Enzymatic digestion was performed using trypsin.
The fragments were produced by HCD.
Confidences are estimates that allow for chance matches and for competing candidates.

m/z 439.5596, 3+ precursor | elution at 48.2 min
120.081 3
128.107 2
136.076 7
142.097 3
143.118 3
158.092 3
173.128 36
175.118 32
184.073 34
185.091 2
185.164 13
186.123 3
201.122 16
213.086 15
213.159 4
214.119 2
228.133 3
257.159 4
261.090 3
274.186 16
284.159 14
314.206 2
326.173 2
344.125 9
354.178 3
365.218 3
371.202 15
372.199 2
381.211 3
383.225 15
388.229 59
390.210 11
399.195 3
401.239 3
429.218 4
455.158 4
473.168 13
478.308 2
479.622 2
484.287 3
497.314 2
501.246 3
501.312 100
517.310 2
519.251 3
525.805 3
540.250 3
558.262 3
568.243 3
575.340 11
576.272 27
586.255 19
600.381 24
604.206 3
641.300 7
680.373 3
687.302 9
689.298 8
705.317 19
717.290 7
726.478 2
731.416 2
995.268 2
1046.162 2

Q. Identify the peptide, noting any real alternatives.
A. LPDMEMVINVR (confidence 99%)

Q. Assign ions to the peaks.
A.
| m/z | ion |
|---|---|
| 158.092 | y1-NH3 |
| 175.118 | y1 |
| 185.091 | internal-PD-CO |
| 185.164 | internal-VI-CO |
| 186.123 | internal-NV-CO |
| 213.086 | internal-PD |
| 213.159 | internal-VI |
| 214.119 | internal-NV |
| 228.133 | internal-IN |
| 257.159 | y2-NH3 |
| 261.090 | internal-ME |
| 274.186 | y2 |
| 326.173 | b3 |
| 344.125 | internal-PDM |
| 371.202 | y3-NH3 |
| 388.229 | y3 |
| 473.168 | internal-PDME |
| 484.287 | y4-NH3 |
| 501.312 | y4 |
| 558.262 | a5 |
| 568.243 | b5-H2O |
| 586.255 | b5 |
| 600.381 | y5 |
| 604.206 | internal-PDMEM |
| 689.298 | a6 |
| 717.290 | b6 |
| 731.416 | y6 |